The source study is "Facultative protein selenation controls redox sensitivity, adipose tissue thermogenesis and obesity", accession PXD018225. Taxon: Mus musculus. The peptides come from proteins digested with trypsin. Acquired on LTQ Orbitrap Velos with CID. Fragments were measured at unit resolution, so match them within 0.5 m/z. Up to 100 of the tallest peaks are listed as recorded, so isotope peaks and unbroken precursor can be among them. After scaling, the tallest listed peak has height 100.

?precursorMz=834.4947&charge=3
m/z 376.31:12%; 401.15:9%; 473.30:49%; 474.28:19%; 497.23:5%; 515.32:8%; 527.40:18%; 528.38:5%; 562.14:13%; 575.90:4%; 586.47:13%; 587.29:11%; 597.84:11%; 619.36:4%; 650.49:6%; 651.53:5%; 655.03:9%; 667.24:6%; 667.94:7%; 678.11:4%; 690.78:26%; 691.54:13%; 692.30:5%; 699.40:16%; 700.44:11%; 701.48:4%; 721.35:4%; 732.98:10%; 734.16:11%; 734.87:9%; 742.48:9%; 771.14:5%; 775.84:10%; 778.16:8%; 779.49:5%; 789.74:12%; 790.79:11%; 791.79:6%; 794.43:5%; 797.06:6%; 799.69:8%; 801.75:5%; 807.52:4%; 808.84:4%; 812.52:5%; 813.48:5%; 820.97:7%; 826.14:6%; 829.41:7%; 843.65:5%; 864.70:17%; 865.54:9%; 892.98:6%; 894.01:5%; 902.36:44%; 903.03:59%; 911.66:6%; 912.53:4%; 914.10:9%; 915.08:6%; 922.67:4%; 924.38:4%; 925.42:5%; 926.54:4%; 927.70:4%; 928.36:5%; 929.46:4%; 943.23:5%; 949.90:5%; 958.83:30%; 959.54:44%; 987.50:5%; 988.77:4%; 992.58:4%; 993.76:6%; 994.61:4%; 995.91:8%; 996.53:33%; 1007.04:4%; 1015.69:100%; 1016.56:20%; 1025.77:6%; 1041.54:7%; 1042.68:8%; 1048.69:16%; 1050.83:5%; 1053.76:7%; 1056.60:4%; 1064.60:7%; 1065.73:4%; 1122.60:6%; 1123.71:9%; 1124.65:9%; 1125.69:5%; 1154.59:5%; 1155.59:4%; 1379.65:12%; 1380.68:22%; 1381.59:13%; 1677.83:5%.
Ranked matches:
#1 (tmt)-DIPLNQGC(nem)LAPVQVIIPK(tmt) [90%]
Intensity explained: 26%
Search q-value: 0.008
Protein match: 5-oxoprolinase (Oplah, Q8K010)
Position in protein: 1046-1063
Residues the ladder does not order: D1-L9, V12-V14
Fragment assignments: y1 376.31, y2 473.30, y3 586.47, y4 699.40, y7 1025.77, y8 1122.60, y8(2+) 562.14, y9(2+) 597.84, b9(2+) 655.03, b10 1379.65, b10(2+) 690.78, b14(2+) 902.36, b15(2+) 958.83, a3 527.40, y2 13C 474.28